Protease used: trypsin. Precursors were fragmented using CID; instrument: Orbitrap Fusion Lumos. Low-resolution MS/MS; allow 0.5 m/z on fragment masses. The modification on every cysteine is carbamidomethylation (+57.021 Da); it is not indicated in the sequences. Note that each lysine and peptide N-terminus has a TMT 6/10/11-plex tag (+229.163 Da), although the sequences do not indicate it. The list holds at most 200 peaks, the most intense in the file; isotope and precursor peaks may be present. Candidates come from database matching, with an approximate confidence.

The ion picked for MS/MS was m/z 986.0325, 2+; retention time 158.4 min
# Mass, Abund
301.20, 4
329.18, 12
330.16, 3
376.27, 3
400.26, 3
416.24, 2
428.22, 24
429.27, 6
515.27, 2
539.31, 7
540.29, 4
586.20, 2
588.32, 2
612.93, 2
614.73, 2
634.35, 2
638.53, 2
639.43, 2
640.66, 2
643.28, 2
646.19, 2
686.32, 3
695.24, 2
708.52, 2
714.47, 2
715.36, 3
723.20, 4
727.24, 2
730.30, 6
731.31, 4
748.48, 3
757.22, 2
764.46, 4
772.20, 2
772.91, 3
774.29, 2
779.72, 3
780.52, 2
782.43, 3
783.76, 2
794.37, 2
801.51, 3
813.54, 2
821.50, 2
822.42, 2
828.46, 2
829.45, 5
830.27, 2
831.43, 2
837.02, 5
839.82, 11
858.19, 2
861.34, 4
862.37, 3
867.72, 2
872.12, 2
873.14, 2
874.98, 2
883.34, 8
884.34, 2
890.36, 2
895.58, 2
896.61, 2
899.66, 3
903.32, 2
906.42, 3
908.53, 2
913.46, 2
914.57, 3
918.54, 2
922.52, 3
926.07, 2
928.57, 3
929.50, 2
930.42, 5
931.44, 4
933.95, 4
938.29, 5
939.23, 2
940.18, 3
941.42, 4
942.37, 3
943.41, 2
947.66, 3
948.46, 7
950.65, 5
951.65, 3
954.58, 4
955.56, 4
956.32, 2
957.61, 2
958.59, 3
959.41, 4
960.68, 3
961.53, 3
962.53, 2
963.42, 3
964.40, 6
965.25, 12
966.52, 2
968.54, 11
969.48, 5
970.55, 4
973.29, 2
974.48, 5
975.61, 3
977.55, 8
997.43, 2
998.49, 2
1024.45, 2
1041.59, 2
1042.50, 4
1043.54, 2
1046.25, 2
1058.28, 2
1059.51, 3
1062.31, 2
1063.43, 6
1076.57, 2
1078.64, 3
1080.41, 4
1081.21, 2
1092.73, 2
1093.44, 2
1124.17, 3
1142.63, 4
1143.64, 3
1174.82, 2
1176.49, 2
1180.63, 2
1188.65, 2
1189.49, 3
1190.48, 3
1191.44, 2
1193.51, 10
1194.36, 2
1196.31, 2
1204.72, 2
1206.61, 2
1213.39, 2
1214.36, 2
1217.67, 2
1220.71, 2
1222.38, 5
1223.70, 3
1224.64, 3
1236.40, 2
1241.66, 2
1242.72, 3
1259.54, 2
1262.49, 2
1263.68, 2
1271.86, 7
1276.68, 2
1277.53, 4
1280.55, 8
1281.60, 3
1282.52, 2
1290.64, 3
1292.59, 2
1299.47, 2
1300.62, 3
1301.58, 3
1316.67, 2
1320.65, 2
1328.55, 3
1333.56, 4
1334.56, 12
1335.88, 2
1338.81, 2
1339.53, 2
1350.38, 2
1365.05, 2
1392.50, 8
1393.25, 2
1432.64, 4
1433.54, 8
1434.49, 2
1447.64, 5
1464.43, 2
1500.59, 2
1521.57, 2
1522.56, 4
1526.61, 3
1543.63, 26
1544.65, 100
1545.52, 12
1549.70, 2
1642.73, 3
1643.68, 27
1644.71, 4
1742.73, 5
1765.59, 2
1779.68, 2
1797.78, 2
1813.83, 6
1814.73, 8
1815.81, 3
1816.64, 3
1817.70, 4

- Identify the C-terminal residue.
  Arginine, symbol R.

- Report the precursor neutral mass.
  1970.050 Da, found by subtracting 1.00728 from the m/z and multiplying the difference by 2.

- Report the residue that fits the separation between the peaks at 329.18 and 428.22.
  The separation is 99.04, consistent with valine (V) at residue mass 99.07.

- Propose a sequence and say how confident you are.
  VVPLGSMQTVSGYTFR [very high, 99%]

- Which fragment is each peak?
  a(1)	301.20
b(1)	329.18
a(2)	400.26
b(2)	428.22
b(2) iso1	429.27
b(4)	638.53
y(6)	730.30
b(6)-H2O	764.46
b(6)	782.43
y(7)	829.45
y(7) iso1	830.27
y(8)	930.42
y(8) iso1	931.44
b(8)	1041.59
b(9)	1142.63
b(9) iso1	1143.64
y(10)	1189.49
b(10)-H2O	1223.70
b(10)	1241.66
y(11)	1276.68
b(11)	1328.55
y(12)	1333.56
y(14)	1543.63
y(15)	1642.73

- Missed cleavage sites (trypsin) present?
  It has none.

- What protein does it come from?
  O-phosphoseryl-tRNA(Sec) selenium transferase (SEPSECS, Q9HD40), residues 405 to 420.

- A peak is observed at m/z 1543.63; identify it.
  Peak at m/z 1543.63, assigned y(14): the last 14 residues (PLGSMQTVSGYTFR), charge 1+.